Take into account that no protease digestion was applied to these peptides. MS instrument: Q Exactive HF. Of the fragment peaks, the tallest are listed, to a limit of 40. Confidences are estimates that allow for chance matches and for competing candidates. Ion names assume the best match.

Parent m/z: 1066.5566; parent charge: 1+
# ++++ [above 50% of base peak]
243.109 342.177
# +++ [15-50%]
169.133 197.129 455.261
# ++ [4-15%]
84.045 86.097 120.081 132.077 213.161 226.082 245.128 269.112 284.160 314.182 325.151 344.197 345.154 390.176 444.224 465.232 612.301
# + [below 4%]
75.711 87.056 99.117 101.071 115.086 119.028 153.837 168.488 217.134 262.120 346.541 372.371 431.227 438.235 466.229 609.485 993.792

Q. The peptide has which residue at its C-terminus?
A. Tyrosine (Y)

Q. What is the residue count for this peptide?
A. Its length is 9 residues.

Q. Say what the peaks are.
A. y2 269.11, y4 465.23, y5 612.30, b2 243.11, b3 342.18, b4 455.26, b4-NH3 438.24, a1 87.06, a3 314.18, internal-PV-CO 169.13, internal-PV 197.13, internal-VI 213.16, internal-FP-CO 217.13, internal-FP 245.13, internal-PVS 284.16, internal-FPV 344.20, internal-FPVS 431.23, immonium Q-NH3 84.05, immonium L/I 86.10, immonium Q 101.07, immonium F 120.08

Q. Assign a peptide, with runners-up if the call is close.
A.
- NQVIFPVSY - 0.99